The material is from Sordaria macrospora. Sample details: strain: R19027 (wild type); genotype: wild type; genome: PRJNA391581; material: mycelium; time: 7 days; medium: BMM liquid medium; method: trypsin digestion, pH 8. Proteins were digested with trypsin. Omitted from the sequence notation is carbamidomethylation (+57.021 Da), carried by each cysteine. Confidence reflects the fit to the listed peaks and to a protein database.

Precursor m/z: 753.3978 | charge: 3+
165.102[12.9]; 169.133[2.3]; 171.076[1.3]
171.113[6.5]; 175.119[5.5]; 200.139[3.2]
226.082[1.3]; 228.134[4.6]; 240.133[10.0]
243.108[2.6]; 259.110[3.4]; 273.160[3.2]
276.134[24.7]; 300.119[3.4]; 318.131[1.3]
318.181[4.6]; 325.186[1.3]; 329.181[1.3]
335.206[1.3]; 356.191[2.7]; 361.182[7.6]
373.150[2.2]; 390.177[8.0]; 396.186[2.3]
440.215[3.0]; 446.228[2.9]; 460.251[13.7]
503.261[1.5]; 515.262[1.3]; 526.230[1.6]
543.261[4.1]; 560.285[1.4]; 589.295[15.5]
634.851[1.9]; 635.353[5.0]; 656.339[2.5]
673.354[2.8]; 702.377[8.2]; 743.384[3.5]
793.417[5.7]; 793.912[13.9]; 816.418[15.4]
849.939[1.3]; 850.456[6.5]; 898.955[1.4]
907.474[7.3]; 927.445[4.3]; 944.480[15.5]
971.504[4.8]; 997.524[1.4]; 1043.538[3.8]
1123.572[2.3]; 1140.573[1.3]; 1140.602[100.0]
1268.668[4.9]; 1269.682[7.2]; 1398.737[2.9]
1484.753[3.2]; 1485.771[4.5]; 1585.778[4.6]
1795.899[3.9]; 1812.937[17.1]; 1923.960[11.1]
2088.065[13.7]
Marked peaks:
175.12  y1
361.18  y3
460.25  y4
589.30  y5
702.38  y6
816.42  y7
944.48  y8
1043.54  y9
1140.60  y10
634.85  y11^2
1484.75  y13
793.42  y14^2
1812.94  y16
2088.07  y18
171.11  b2
318.18  b3
560.29  b5
927.45  y8-NH3
1123.57  y10-NH3
1795.90  y16-NH3
1923.96  y17-NH3
543.26  b5-NH3
656.34  b6-NH3
200.14  int. NL-CO
228.13  int. NL
243.11  int. QN
276.13  int. FQ
300.12  int. TSE-H2O
318.13  int. TSE
325.19  int. PVQ
329.18  int. NLT
356.19  int. QNL
390.18  int. FQN
446.23  int. TSEK
503.26  int. IFQN
What it could be:
1) GIFQNLTSEKPVQNLEVGER [99%]
PTMs: none; Molecular formula: C98H160N28O33; Error: +0.6 ppm; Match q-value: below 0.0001; Protein: Sulfite reductase [NADPH] subunit beta (SMACR_07163, A0A8S8ZTY8); Residues: 437-456; Measured neutral mass: 2257.172 Da